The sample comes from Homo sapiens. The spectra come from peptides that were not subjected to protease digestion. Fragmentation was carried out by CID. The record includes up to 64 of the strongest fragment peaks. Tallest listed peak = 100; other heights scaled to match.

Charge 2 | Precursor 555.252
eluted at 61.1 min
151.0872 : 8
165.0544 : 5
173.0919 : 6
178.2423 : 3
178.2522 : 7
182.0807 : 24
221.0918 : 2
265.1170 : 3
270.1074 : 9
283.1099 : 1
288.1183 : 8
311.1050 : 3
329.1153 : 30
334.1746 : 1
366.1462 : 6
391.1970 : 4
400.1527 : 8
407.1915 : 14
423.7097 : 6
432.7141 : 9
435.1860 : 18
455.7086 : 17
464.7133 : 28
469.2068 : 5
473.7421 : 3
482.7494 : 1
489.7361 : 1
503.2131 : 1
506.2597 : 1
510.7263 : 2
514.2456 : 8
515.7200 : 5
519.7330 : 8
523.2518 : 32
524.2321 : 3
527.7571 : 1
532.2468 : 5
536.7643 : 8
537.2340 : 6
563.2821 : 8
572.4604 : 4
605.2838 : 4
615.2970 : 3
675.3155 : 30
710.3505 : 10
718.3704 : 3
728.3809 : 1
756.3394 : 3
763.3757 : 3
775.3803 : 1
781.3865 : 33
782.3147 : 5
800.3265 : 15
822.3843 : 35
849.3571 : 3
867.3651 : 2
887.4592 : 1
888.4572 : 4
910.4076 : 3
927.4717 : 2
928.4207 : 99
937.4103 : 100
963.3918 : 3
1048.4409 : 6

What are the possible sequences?
ATDFKFAM[Oxidation]Y
ID confidence: 99%

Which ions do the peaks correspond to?
173.0919 = b2 | 182.0807 = y1 | 265.1170 = y2-64 | 270.1074 = b3-18 | 288.1183 = b3 | 311.1050 = y2-18 | 329.1153 = y2 | 366.1462 = internal FAM[Oxidation] | 391.1970 = b7(2+) | 400.1527 = y3 | 407.1915 = a4 | 435.1860 = b4 | 455.7086 = b8-18(2+) | 464.7133 = b8(2+) | 469.2068 = y7(2+) | 510.7263 = y8-18(2+) | 519.7330 = y8(2+) | 523.2518 = precursor-64(2+) | 563.2821 = b5 | 675.3155 = y5 | 710.3505 = b6 | 763.3757 = b7-18 | 781.3865 = b7 | 822.3843 = y6 | 910.4076 = b8-18 | 928.4207 = b8 | 937.4103 = y7

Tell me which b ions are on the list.
b2, b3, b4, b5, b6, b7 and b8.

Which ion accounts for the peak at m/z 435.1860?
Assignment for m/z 435.1860: b4, i.e. the first 4 residues (ATDF), charge 1+.

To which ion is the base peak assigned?
Identity of m/z 937.4103: y7 - the last 7 residues (DFKFAMY), charge 1+.